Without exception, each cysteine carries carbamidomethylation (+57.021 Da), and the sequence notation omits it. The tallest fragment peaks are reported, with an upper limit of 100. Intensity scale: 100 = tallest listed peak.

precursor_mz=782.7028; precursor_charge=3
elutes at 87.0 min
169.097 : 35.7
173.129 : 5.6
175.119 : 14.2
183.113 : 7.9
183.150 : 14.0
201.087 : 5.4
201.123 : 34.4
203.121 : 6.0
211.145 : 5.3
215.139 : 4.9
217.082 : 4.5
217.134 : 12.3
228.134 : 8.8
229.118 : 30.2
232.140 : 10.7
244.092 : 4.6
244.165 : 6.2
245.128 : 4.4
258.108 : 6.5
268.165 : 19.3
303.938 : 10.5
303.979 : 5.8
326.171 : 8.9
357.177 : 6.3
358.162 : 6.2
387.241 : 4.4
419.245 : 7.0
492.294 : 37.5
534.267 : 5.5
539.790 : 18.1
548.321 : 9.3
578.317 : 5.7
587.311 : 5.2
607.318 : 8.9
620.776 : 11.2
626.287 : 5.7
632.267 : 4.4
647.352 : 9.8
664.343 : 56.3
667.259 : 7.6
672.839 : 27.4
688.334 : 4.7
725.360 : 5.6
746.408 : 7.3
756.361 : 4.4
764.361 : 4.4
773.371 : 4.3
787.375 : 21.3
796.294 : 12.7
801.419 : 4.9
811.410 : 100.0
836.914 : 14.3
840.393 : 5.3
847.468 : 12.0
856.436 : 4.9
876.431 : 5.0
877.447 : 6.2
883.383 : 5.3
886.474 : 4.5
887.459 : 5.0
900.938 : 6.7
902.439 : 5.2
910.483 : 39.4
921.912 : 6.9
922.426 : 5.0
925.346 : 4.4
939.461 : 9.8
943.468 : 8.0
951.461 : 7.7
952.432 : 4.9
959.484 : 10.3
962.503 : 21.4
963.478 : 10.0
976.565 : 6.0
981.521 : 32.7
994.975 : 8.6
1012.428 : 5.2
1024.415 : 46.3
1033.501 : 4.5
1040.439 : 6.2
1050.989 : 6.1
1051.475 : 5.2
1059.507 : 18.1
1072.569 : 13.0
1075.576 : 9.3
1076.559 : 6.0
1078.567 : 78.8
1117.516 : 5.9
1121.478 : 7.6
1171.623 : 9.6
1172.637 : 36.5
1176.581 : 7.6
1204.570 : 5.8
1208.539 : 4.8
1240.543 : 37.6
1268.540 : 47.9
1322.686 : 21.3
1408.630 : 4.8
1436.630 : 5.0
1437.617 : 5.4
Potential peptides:
* VEESTQVGGDPFPAVFGDFLGR with a sodium ion in place of a proton (+21.982 Da); the site is not settled: 90%
Organism: Mus musculus; Neutral mass: 2345.087 Da
Peak labels: [(169.097, "internal-PA"), (175.119, "y1"), (201.123, "a2"), (217.082, "internal-ES"), (217.134, "internal-PF-CO"), (228.134, "internal-QV"), (229.118, "b2"), (232.140, "y2"), (245.128, "internal-PF"), (268.165, "internal-PAV"), (358.162, "b3"), (492.294, "y4"), (539.790, "y10^2"), (607.318, "y5"), (664.343, "y6"), (773.371, "b7"), (787.375, "y15^2"), (811.410, "y7"), (836.914, "y16^2"), (900.938, "y17^2"), (910.483, "y8"), (951.461, "y18^2"), (981.521, "y9"), (994.975, "y19^2"), (1024.415, "b10"), (1050.989, "y20-NH3^2"), (1059.507, "y20^2"), (1078.567, "y10"), (1121.478, "b11"), (1240.543, "a12"), (1268.540, "b12"), (1322.686, "y12"), (1408.630, "a14"), (1436.630, "b14")]

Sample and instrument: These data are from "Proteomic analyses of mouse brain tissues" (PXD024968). The biological source of the sample is Mus musculus. Proteins were proteolysed with trypsin. Instrument = Q Exactive HF; fragmentation = HCD.